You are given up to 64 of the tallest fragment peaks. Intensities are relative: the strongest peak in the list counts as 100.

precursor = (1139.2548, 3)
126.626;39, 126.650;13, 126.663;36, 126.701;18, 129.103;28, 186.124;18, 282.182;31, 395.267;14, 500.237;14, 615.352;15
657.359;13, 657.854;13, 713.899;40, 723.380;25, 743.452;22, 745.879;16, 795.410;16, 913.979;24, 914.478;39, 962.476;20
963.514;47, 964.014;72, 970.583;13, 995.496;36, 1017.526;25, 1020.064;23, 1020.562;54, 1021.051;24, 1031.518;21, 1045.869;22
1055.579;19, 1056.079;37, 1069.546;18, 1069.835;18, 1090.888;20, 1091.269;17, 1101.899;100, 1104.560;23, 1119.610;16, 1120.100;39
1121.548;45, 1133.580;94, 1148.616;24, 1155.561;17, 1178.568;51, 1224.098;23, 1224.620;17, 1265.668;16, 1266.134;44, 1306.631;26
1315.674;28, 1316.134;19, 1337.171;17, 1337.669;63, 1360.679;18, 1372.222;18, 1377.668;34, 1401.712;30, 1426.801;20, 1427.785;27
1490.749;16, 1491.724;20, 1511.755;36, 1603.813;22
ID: IPALGYKGGLHTFAPSSEVIAQGPWDRAGYEK
Chance of being right: 90%
Modified residues: none | Chemical formula: C157H235N41O45 | Monoisotopic mass: 3414.7361 Da | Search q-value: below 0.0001 | Source protein: OmpA family protein (DVU_1422, Q72C62) | Location: 86-117 | Measured neutral mass: 3414.743 Da | Stretches of unproven order: I1-A3, G5-Y6, G8-L10, H11-T12, F13-A14, P15-E18, P24-D26, R27-K32
What each peak is: 1133.580 [precursor-NH3(3+)] | 964.014 [b19(2+) 13C] | 1020.562 [b20(2+) 13C] | 1178.568 [y10] | 963.514 [b19(2+)] | 1121.548 [y9] | 713.899 [b14(2+)] | 914.478 [b18(2+) 13C] | 1056.079 [b21(2+) 13C] | 995.496 [y18(2+)] | 1377.668 [y12] | 282.182 [b3] | 129.103 [y1-H2O] | 1306.631 [y11] | 723.380 [y6] | 913.979 [b18(2+)] | 1104.560 [y20(2+)] | 1020.064 [b20(2+)] | 743.452 [b7] | 1426.801 [b14] | 1055.579 [b21(2+)] | 1337.171 [y25(2+)] | 1119.610 [b22(2+)] | 745.879 [y13(2+)] | 1490.749 [y13] | 795.410 [y14(2+)] | 615.352 [b6] | 395.267 [b4] | 500.237 [internal PSSEV] | 970.583 [b10]

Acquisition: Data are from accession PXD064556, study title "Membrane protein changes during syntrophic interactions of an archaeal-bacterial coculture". The study covers Nitratidesulfovibrio vulgaris str. Hildenborough and Methanococcus maripaludis S2. The sample: material: whole cells; medium: CCMA medium, anaerobic, 37 °C; time: stationary phase. The peptides come from proteins digested with trypsin. Acquisition details: instrument Orbitrap Exploris 480, fragmentation HCD.